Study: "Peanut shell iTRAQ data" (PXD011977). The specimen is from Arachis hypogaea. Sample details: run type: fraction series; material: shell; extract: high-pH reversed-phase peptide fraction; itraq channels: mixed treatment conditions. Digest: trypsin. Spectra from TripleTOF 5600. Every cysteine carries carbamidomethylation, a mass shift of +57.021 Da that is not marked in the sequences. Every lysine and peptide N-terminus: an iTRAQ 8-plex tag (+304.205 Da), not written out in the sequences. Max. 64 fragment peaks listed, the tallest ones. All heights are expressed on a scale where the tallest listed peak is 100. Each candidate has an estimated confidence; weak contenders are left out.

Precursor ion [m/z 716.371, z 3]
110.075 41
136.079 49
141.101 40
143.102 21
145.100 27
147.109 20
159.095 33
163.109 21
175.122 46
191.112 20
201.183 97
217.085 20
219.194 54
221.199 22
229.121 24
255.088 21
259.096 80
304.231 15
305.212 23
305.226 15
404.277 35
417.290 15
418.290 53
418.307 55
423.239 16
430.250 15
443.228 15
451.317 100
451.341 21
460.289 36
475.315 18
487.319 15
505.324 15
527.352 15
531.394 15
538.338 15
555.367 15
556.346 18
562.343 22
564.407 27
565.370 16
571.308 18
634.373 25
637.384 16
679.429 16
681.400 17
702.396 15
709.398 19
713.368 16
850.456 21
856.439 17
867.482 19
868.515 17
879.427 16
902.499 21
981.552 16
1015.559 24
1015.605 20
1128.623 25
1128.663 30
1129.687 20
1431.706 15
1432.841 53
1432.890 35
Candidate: VASFINASDSSEIVFTR
Assignment confidence: 50%
Fragment matches:
ion	m/z
y1	175.122
y3	423.239
b1	404.277
b2	475.315
b3	562.343
intact tag	305.212